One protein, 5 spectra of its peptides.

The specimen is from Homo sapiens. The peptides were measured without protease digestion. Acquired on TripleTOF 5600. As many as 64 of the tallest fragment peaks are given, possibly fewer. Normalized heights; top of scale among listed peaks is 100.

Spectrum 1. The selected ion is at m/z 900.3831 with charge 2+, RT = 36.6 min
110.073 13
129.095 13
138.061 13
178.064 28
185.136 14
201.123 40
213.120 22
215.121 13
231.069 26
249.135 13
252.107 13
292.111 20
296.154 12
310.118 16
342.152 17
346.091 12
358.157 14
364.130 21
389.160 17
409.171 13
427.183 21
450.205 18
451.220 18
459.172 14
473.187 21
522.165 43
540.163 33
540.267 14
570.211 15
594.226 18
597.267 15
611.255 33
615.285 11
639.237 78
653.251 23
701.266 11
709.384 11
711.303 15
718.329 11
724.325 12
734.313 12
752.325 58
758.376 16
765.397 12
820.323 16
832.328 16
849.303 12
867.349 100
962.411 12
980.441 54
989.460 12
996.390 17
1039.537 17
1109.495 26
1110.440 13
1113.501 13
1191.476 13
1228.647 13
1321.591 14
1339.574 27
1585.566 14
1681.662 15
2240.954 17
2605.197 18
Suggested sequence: GHDDDVIDIEDDLDDV [near certain, 99%]
Interpreted peaks: H immonium (110.073), b3-H2O (292.111), b3 (310.118), DDD internal (346.091), DIE internal (358.157), DDLD internal (459.172), DIED internal (473.187), b5-H2O (522.165), b5 (540.163), b6 (639.237), a7 (724.325), b7-H2O (734.313), b7 (752.325), y7 (820.323), b8 (867.349), b9-H2O (962.411), b9 (980.441), b10 (1109.495), b12 (1339.574)

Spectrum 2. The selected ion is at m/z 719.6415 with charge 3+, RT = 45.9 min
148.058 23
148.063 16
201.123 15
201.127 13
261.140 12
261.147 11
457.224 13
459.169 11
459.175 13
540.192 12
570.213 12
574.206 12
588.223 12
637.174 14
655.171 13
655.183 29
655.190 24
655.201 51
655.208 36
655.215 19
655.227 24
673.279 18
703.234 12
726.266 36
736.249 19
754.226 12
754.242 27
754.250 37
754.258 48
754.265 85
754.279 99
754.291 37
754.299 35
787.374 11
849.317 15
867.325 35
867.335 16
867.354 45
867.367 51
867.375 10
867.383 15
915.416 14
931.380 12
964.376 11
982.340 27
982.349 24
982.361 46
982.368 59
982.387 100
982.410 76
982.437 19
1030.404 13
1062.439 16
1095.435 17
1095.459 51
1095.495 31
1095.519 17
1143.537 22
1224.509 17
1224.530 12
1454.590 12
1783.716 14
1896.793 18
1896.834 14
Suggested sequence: DGHDDDVIDIEDDLDDVIE [near certain, 99%]
Interpreted peaks: y1 (148.058), y2 (261.147), y4-H2O (457.224), DDLD internal (459.175), b6-H2O (637.174), b6 (655.190), a7 (726.266), b7-H2O (736.249), b7 (754.265), b8-H2O (849.317), b8 (867.354), y8-H2O (915.416), b9-H2O (964.376), b9 (982.368), y9 (1062.439), b10 (1095.459), b11 (1224.509), b13 (1454.590), b17 (1896.793)

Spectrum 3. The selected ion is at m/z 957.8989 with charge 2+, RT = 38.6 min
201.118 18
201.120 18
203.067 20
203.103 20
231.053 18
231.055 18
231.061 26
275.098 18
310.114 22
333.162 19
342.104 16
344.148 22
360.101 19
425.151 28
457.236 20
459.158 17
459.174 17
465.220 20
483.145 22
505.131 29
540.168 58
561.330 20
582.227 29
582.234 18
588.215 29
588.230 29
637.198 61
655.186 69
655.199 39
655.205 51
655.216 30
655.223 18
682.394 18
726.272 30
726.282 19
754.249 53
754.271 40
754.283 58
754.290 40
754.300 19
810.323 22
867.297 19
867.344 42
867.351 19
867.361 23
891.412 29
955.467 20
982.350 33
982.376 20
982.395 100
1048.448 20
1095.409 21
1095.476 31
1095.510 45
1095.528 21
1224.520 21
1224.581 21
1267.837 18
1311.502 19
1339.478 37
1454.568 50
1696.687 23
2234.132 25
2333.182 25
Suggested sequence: DGHDDDVIDIEDDLDDV [near certain, 99%]
Interpreted peaks: b3 (310.114), DDL internal (344.148), EDD internal (360.101), b4 (425.151), DDLD internal (459.174), HDDD internal (483.145), b5 (540.168), b6-H2O (637.198), b6 (655.199), a7 (726.272), b7 (754.271), b8 (867.351), y16-H2O^2 (891.412), b9 (982.376), y9 (1048.448), b10 (1095.476), b11 (1224.520), b12 (1339.478), b13 (1454.568)

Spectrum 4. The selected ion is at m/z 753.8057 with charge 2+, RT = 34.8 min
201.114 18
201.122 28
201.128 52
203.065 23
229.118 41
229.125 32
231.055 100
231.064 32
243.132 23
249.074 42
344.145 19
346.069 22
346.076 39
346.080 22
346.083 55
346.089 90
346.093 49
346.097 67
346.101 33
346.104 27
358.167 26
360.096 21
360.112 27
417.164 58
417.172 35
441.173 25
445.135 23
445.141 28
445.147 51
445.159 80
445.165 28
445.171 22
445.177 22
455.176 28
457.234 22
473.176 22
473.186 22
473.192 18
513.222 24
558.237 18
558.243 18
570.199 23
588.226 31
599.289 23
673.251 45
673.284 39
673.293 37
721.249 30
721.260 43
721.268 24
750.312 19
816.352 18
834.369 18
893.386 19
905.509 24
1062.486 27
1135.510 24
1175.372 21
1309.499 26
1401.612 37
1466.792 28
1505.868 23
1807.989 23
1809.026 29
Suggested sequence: DDDVIDIEDDLDD [near certain, 99%]
Interpreted peaks: a2 (203.065), b2 (231.064), y2 (249.074), y3-H2O (344.145), b3 (346.089), DIE internal (358.167), EDD internal (360.112), a4 (417.164), b4 (445.159), DIED internal (473.192), b5 (558.243), b6 (673.284), y6 (721.249), y7-H2O (816.352), y7 (834.369), y9 (1062.486)

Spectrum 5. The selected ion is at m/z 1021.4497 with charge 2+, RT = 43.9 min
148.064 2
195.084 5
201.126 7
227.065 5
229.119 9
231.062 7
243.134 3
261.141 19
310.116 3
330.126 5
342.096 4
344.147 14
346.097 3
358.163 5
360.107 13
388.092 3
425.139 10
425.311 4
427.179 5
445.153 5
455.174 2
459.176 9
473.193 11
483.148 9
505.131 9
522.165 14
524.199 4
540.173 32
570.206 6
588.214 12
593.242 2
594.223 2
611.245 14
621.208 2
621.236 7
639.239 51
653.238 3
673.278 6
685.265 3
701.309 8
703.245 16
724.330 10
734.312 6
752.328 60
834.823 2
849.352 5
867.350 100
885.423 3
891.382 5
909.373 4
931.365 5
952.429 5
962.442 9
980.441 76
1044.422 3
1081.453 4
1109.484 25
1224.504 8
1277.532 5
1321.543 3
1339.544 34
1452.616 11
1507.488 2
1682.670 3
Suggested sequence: GHDDDVIDIEDDLDDVIE [near certain, 99%]
Interpreted peaks: y1 (148.064), b2 (195.084), ID-CO internal (201.126), ID internal (229.119), DD internal (231.062), y2-H2O (243.134), y2 (261.141), b3 (310.116), DDV internal (330.126), EDD-H2O internal (342.096), DDL internal (344.147), DIE internal (358.163), EDD internal (360.107), b4 (425.139), DDDV internal (445.153), DDLD internal (459.176), DIED internal (473.193), HDDD internal (483.148), b5-H2O (522.165), b5 (540.173), a6 (611.245), b6-H2O (621.236), b6 (639.239), a7 (724.330), b7-H2O (734.312), b7 (752.328), b8-H2O (849.352), b8 (867.350), b16^2 (891.382), a9 (952.429), b9-H2O (962.442), b9 (980.441), y9-H2O (1044.422), b10 (1109.484), b11 (1224.504), b12-H2O (1321.543), b12 (1339.544), b13 (1452.616), b15 (1682.670)

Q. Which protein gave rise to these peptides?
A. Calnexin (CANX, P27824).

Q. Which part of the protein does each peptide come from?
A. DGHDDDVIDIEDDLDDV (22-38), DGHDDDVIDIEDDLDDVIE (22-40), GHDDDVIDIEDDLDDV (23-38), GHDDDVIDIEDDLDDVIE (23-40), DDDVIDIEDDLDD (25-37).

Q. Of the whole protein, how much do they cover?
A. 19 of 592 amino acid residues (3%).